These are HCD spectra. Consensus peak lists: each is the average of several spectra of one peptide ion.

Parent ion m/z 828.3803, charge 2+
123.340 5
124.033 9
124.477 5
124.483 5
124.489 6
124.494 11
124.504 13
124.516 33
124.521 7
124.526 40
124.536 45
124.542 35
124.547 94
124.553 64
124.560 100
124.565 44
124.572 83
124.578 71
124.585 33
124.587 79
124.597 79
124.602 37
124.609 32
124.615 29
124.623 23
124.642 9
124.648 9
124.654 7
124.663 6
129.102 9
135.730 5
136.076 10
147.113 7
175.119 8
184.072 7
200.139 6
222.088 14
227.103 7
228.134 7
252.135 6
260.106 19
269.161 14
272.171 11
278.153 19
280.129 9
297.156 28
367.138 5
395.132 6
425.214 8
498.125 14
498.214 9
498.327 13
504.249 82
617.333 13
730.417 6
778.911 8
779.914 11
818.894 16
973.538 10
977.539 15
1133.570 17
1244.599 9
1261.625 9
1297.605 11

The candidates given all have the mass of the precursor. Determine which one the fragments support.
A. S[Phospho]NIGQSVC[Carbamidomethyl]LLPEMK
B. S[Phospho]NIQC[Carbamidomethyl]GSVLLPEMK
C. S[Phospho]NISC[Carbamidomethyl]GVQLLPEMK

Best fit: B
Matches among the b and y ions: 7 for A, 9 for B and 7 for C.

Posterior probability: 0.99
Fragment matches:
129.102 y1-H2O
147.113 y1
184.072 b2-H3PO4
278.153 y2
297.156 b3-H3PO4
367.138 a3
395.132 b3
425.214 b4-H3PO4
504.249 y4
617.333 y5
730.417 y6
973.538 y9
1133.570 y10
1244.599 y11-NH3
1261.625 y11